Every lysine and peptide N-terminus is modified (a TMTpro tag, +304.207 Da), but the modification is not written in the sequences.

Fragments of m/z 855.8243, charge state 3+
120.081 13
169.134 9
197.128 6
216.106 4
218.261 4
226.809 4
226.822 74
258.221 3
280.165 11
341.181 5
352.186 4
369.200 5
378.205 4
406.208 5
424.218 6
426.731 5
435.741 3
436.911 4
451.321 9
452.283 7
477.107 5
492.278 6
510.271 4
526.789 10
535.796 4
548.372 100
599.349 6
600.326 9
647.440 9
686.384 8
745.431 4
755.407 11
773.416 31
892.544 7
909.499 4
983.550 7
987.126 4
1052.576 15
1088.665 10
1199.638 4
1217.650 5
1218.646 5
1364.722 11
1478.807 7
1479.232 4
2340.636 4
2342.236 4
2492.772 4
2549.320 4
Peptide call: FFSSPLSFFLPVGSTVPK
Confidence: secure, 99%
Molecular formula: C113[13C]14H191N21[15N]4O30 | Theoretical neutral mass: 2564.4540 Da | Precursor mass error: -1.1 ppm | Protein: Recombinase (Bd2271, Q6MKV6) | Location: 671-688 | Protein's organism: Bdellovibrio bacteriovorus | Measured neutral mass: 2564.451 Da | Stretches of unproven order: P5-L6, S7-F8, P11-V12, G13-T15
Peaks accounted for:
| m/z | ion |
|---|---|
| 451.321 | y_1 |
| 548.372 | y_2 |
| 647.440 | y_3 |
| 892.544 | y_6 |
| 1088.665 | y_8 |
| 452.283 | b_1 |
| 599.349 | b_2 |
| 686.384 | b_3 |
| 773.416 | b_4 |
| 983.550 | b_6 |
| 1217.650 | b_8 |
| 1364.722 | b_9 |
| 755.407 | b_4-H2O |
| 1052.576 | b_7-H2O |
| 1199.638 | b_8-H2O |
| 169.134 | int PV-CO |
| 197.128 | int PV |
| 341.181 | int PVGS |
| 120.081 | imm(F) |
| 1218.646 | b_8 isotope |

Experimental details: Species: Bdellovibrio bacteriovorus HD100. Conditions of this sample: strain: HD100 and K-12 MG1655; material: cell pellet; genotype: wild type; medium: Ca/HEPES buffer. Digestion of the proteins employed trypsin. Acquisition was done on Orbitrap Fusion Lumos.